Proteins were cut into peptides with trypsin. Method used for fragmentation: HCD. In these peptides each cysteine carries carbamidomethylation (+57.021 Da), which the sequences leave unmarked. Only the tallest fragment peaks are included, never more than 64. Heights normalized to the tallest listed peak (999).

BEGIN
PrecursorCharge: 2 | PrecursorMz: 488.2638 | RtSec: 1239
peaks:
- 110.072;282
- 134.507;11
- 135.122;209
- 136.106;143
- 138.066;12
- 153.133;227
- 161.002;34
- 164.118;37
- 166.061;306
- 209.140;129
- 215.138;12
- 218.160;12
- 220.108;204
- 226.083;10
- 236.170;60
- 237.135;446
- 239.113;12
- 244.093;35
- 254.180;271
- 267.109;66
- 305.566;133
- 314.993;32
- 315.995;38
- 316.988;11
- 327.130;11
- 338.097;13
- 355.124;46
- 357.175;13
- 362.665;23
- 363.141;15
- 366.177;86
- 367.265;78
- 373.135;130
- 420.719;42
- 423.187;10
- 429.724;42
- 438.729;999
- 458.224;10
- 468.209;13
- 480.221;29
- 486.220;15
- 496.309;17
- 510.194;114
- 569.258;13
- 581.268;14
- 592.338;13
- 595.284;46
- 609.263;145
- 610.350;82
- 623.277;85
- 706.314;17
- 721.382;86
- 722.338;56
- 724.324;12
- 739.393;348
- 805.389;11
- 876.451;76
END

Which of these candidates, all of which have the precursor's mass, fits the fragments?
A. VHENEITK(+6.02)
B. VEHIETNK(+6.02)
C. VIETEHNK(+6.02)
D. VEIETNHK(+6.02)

Best fit: A
Matched fragment ions of the b and y series: 12 for A, 5 for B, 3 for C and 3 for D.

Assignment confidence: 0.99
Peak identities: {"y1": 153.133, "y2": 254.180, "y3": 367.265, "y4": 496.309, "y5": 610.350, "y6": 739.393, "y7": 876.451, "y7^2": 438.729, "b2": 237.135, "b3": 366.177, "b4": 480.221, "b5": 609.263, "y1-18": 135.122, "y1-17": 136.106, "y2-18": 236.170, "y5-18": 592.338, "y6-18": 721.382, "y7-18^2": 429.724, "b7-18": 805.389, "a2": 209.140, "a5": 581.268, "int(IT)": 215.138, "int(EN-18)": 226.083, "int(HE-28)": 239.113, "int(EN)": 244.093, "int(HE)": 267.109, "int(ENE-18)": 355.124, "int(NEI)": 357.175, "int(ENE)": 373.135, "int(NEIT)": 458.224, "int(ENEI)": 486.220, "int(HENE)": 510.194, "H immonium": 110.072}